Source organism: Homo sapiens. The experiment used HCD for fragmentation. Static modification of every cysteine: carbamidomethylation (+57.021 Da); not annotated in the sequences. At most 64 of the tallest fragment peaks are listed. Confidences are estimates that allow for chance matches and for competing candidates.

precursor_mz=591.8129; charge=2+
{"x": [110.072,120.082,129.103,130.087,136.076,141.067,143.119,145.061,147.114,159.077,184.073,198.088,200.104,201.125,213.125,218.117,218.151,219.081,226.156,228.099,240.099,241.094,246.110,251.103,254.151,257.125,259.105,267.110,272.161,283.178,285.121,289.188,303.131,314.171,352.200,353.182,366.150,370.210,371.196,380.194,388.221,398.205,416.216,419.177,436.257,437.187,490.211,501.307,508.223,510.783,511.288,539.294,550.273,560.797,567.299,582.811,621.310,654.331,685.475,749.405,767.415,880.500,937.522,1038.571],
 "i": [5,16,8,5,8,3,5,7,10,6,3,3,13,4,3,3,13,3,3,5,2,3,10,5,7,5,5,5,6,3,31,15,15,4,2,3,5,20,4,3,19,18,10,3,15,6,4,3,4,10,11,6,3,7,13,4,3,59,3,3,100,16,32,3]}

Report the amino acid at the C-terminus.
Lysine, i.e. K.

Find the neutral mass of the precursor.
From (m/z − 1.00728) × 2 we get 1181.611 Da.

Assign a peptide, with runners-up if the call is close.
SGTGILSMFAAK [99%]

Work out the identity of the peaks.
immonium F: 120.08
y1-H2O: 129.10
y1-NH3: 130.09
int. GT-H2O: 141.07
b2: 145.06
y1: 147.11
int. GT: 159.08
y2-NH3: 201.13
a3: 218.12
y2: 218.15
int. SM: 219.08
b3-H2O: 228.10
b3: 246.11
y3-NH3: 272.16
b4-H2O: 285.12
y3: 289.19
b4: 303.13
int. SMF: 366.15
a5: 388.22
b5-H2O: 398.21
b5: 416.22
y4: 436.26
int. SMFA: 437.19
y10-H2O^2: 510.78
b6-H2O: 511.29
y11-H2O^2: 539.29
y5-NH3: 550.27
y5: 567.30
parent-H2O^2: 582.81
y6: 654.33
y7-H2O: 749.41
y7: 767.42
y8: 880.50
y9: 937.52
y10: 1038.57

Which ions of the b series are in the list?
b2, b3, b4 and b5.

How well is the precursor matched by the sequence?
Referenced to the computed m/z of 591.8130, the error is -0.2 ppm.

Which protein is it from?
Protein arginine N-methyltransferase 8 (PRMT8, Q9NR22), residues 120 to 131.